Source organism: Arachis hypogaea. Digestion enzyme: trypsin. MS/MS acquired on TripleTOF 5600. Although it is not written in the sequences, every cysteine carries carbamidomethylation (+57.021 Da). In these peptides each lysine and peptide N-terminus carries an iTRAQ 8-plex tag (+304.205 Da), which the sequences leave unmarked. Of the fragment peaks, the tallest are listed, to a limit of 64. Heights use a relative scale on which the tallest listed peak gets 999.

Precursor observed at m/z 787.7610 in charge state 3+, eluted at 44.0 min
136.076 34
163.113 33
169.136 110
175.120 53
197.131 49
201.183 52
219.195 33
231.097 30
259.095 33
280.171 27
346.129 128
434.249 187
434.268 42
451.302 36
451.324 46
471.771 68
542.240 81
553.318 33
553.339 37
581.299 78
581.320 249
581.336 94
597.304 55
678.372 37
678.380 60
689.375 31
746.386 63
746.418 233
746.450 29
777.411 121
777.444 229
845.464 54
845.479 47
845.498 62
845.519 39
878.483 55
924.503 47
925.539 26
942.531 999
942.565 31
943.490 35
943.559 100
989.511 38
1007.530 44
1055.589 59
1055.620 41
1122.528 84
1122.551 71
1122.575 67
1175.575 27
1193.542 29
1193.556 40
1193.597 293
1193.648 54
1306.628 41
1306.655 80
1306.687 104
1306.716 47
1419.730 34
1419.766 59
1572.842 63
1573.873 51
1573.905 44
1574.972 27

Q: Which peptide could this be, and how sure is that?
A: EFPVTEDALLPVGTSLNVR (confident, 99%)

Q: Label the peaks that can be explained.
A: y1 at 175.120; internal-TE at 231.097; b1 at 434.249; y9²⁺ at 471.771; a2 at 553.339; b2 at 581.320; b3 at 678.380; y7 at 746.418; b4 at 777.444; y8 at 845.479; b5 at 878.483; y9 at 942.531; b6-H2O at 989.511; b6 at 1007.530; y10 at 1055.620; b7 at 1122.551; b8-H2O at 1175.575; b8 at 1193.597; b9 at 1306.687; b10 at 1419.766

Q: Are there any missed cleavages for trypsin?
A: No missed cleavages.

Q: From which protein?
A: Large ribosomal subunit protein uL3m (Ahy_A07g031051, A0A445C2R6), residues 141 to 159 (other genes whose proteins hold it: 1).

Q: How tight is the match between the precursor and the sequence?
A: Error in ppm: -12.0 (calculated m/z 787.7704).

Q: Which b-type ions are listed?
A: b1, b2, b3, b4, b5, b6, b7, b8, b9 and b10.